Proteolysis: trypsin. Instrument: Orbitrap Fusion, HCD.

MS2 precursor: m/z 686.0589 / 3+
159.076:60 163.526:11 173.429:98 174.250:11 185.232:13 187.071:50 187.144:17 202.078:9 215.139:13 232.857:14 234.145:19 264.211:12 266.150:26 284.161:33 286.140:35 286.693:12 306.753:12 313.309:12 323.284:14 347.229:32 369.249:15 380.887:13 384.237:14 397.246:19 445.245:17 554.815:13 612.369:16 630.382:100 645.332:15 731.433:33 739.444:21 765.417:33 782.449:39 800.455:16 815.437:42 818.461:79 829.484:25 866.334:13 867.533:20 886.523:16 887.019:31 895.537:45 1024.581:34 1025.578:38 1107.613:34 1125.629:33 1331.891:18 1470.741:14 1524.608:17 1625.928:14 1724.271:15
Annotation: 234.15 y2, 347.23 y3, 630.38 y6, 731.43 y7, 818.46 y8, 829.48 y15(2+), 187.07 b2, 286.14 b3, 782.45 b7, 895.54 b8, 1024.58 b9, 1125.63 b10, 215.14 y4-NH3(2+), 612.37 y6-H2O, 800.46 y8-H2O, 1107.61 b10-H2O, 159.08 a2, 266.15 int. PSV-H2O, 284.16 int. PSV, 384.24 int. INR, 397.25 int. PSVL, 1025.58 b9 M+1
Likeliest peptide: DAVINRLIETLSTPSVLSK
Reliability: 0.99
Modifications: none
Share of listed intensity explained: 59%
Backbone bonds with an ion: 12 of 18
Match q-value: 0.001
Observed mass: 2055.155 Da
Order taken from the database: D1-A2, N5-L7, P14-V16, S18-K19